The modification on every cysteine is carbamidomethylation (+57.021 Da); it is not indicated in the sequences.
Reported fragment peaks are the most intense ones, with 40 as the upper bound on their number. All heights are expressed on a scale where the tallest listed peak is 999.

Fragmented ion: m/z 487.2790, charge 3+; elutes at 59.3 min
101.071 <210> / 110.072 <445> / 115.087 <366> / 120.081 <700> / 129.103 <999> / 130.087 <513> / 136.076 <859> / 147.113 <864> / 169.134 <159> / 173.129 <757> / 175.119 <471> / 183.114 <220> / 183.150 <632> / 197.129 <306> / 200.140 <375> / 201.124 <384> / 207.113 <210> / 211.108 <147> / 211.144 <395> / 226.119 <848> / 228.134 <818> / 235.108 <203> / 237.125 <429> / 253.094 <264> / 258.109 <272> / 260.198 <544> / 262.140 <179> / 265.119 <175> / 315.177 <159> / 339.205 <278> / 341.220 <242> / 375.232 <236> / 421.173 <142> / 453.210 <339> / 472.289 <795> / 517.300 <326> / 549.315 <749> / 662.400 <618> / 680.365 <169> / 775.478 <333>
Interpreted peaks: 147.113 (y1 +K) | 260.198 (y2 +I) | 517.300 (y5 +AAD) | 680.365 (y6 +Y) | 228.134 (b2 +LN) | 341.220 (b3 +L) | 129.103 (y1-H2O) | 130.087 (y1-NH3) | 211.108 (b2-NH3) | 200.140 (a2) | 258.109 (int. AAD) | 339.205 (int. LPQ) | 421.173 (int. YAAD) | 101.071 (Q immonium) | 136.076 (Y immonium)
Ranking:
#1 LNLPQITYAADIK (secure)
PTMs: none
Formula: C67H110N16O20
Monoisotopic mass: 1458.8082 Da
Precursor error: +4.7 ppm
Intensity explained: 39%
Bond coverage: 6 of 12

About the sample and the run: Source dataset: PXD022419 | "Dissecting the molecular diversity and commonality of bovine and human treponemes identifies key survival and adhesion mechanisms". Conditions of this sample: material: cell pellet. The protease here was trypsin. Tandem mass spectra were obtained on Q Exactive.